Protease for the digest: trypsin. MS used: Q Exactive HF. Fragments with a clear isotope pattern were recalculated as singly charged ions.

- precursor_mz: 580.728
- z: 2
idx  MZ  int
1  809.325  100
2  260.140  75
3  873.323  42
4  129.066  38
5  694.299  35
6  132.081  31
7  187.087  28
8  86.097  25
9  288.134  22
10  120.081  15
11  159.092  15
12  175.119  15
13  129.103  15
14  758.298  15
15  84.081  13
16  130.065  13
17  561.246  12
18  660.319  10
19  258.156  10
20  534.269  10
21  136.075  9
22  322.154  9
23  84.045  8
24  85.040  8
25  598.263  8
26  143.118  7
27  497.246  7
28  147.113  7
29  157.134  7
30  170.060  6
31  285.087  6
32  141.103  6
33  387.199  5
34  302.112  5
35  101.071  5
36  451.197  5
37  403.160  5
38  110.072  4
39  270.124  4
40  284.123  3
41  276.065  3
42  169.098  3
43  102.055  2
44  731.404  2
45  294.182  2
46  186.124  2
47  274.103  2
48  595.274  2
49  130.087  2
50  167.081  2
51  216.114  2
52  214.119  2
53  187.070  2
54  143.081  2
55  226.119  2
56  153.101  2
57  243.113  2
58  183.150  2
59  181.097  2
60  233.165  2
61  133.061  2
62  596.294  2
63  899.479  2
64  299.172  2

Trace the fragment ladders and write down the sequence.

For precursor m/z 580.728 and charge 2+: neutral mass 1159.441 Da.

y ions: C-terminus first, starting mass water plus a proton (19.018):
y1 175.119: +156.101 = R
y2 322.154: +147.035 = M(+15.99)
y3 451.197: +129.043 = E
y4 598.263: +147.066 = F
y5 758.298: +160.035 = C(+57.02)
y6 873.323: +115.025 = D
MH+ minus the last y ion: 287.13 = perhaps M + R, or T + W (order unknown)

b-ion ladder, read starting at the N-terminus, from a single proton (1.007):
b2 288.134: +287.127 = perhaps M + R, or T + W (order unknown)
b3 403.160: +115.026 = D

These steps get as far as [287.127 Da]DC[Carbamidomethyl]FEM[Oxidation]R, leaving the gaps open.

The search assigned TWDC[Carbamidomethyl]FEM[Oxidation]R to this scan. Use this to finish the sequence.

287.127 = TW (calculated 287.127)
Peptide mass: 1159.443 Da (calculated).

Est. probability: 99%
Matched peaks:
84.05,imm(E-H2O)
102.06,imm(E)
120.08,imm(F)
159.09,imm(W)
175.12,y1
258.16,y2-CH4SO
260.14,a2
270.12,b2-H2O
288.13,b2
322.15,y2
387.20,y3-CH4SO
403.16,b3
451.20,y3
534.27,y4-CH4SO
598.26,y4
694.30,y5-CH4SO
758.30,y5
809.33,y6-CH4SO
873.32,y6